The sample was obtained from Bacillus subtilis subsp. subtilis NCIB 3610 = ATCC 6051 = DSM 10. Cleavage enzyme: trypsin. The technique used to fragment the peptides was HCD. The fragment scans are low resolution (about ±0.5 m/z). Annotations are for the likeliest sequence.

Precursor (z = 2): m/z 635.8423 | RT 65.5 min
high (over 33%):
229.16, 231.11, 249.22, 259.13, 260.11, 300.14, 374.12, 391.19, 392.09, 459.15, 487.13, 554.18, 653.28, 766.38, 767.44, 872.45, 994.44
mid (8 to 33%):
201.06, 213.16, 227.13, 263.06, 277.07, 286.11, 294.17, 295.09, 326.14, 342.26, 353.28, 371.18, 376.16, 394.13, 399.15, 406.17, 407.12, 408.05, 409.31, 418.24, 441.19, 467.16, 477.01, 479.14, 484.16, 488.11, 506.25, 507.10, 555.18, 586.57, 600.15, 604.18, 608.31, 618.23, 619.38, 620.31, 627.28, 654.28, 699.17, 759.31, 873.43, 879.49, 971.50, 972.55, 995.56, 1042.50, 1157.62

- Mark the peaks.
  277.07 b2, 374.12 b3-H2O or y3-NH3, 391.19 y3, 487.13 b4-H2O, 488.11 b4-H2O iso1, 554.18 y4, 555.18 y4 iso1, 600.15 b5-H2O, 618.23 b5, 653.28 y5, 654.28 y5 iso1, 766.38 y6, 767.44 y6 iso1, 879.49 y7, 994.44 y8, 995.56 y8 iso1

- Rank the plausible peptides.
  EFDLLVYMLK
Match confidence: near certain, 99%
Other contenders: -

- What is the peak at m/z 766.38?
  mz=766.38; ion=y6; description=the last 6 residues (LVYMLK), charge 1+

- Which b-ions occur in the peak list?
  b2 and b5.

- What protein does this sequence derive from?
  Uncharacterized transcriptional regulatory protein YkoG (ykoG, O34903), residues 160 to 169.

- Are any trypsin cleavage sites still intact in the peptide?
  There are none.